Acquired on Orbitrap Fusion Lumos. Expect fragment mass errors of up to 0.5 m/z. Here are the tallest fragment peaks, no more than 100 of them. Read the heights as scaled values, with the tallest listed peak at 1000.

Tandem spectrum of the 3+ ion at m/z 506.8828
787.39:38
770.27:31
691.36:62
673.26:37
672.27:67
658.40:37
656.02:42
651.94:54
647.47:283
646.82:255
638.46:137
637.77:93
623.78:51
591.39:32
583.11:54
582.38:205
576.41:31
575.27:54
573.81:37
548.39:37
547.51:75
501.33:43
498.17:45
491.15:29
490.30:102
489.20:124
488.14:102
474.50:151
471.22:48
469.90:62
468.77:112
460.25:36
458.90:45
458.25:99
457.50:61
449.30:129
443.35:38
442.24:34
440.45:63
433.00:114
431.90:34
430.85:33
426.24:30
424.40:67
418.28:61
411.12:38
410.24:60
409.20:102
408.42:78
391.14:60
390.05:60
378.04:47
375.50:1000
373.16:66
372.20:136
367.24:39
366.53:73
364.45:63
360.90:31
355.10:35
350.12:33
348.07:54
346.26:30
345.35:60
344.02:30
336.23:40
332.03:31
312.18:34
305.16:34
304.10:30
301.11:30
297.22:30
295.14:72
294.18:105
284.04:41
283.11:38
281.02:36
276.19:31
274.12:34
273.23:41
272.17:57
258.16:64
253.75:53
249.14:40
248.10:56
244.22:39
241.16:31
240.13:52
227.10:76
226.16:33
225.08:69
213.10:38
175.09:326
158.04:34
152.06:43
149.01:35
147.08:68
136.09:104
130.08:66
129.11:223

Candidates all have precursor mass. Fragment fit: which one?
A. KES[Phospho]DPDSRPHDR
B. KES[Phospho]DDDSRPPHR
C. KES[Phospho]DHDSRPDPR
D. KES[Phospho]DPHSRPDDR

Candidate B: KES[Phospho]DDDSRPPHR.

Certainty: 0.98
Fragment assignments: y(1)+ 175.09; b(2)+ 258.16; y(2)-H2O+ 294.18; y(2)+ 312.18; y(6)++ 375.50; y(3)+ 409.20; y(7)++ 433.00; b(4)-H3PO4+ 442.24; b(8)-H3PO4++ 458.25; p-H3PO4+++ 474.50; y(4)-H2O+ 488.14; y(4)-NH3+ 489.20; y(10)-H3PO4++ 582.38; y(11)-H3PO4++ 646.82; b(6)+ 770.27